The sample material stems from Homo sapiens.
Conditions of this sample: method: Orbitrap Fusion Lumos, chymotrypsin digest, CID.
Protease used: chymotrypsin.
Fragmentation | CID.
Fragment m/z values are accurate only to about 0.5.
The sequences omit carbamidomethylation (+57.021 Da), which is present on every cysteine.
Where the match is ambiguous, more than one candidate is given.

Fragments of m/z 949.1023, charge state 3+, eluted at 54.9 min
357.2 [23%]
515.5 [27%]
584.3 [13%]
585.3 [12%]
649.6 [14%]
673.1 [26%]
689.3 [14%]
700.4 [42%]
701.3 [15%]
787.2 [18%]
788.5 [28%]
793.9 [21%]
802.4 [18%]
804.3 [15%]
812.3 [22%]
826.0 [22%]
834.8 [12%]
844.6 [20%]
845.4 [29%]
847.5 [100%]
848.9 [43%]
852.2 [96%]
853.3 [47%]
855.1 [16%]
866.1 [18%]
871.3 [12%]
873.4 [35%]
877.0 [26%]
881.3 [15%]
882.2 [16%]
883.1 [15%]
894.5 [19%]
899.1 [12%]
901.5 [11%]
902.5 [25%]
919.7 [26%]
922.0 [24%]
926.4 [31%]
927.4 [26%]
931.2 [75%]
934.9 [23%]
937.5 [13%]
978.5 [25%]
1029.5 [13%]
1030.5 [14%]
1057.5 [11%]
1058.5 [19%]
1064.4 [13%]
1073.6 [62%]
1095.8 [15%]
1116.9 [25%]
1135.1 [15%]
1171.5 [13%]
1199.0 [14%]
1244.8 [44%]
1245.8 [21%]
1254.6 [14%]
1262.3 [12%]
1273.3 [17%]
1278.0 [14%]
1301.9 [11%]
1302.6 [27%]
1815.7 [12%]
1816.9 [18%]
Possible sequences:
* KIDGSEQRDGVLDSVTDQDSKDSTYS | 90%
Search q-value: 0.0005
Termini: one end was not made by the enzyme
Order not shown by the fragments: K1-I2, G4-D9, G10-D17, K21-S26
Peak annotations: 357.2 -> b3, 515.5 -> b9++, 700.4 -> y6, 701.3 -> y6 13C, 787.2 -> y7, 902.5 -> y8, 1029.5 -> b9, 1030.5 -> y9, 1073.6 -> b20++, 1244.8 -> y23++, 1302.6 -> y24++, 1816.9 -> y17